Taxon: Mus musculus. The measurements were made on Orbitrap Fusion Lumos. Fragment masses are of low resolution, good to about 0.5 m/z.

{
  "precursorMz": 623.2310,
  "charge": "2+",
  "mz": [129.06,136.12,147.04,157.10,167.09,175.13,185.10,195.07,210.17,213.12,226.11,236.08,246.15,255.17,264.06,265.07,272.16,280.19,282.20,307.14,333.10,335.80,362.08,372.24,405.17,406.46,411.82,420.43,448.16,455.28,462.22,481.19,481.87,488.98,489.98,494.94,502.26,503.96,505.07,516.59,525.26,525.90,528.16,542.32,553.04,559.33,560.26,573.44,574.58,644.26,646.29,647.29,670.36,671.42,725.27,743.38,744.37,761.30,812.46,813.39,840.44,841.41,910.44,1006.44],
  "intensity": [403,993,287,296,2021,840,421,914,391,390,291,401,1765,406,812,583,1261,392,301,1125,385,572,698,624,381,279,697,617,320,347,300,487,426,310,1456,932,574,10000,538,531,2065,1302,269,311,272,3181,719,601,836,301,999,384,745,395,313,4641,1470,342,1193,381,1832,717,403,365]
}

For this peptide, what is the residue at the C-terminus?
R, arginine.

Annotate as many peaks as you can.
175.13 is y1; 246.15 is y2; 462.22 is y4; 559.33 is y5; 280.19 is y5++; 646.29 is y6; 743.38 is y7; 372.24 is y7++; 910.44 is y8; 503.96 is y9++; 157.10 is y1-H2O; 542.32 is y5-NH3; 812.46 is y8-H3PO4; 455.28 is y9-H3PO4++; 405.17 is b4-H3PO4; 502.26 is b5-H3PO4; 574.58 is prec-H3PO4++; 560.26 is y5 13C; 647.29 is y6 13C; 744.37 is y7 13C; 813.39 is y8-H3PO4 13C

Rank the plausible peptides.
{"AS(ph)PS(ph)PSPSEAR": "very strong, 99%"}

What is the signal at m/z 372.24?
m/z 372.24 = y7++; the last 7 residues (PSPSEAR), charge 2+.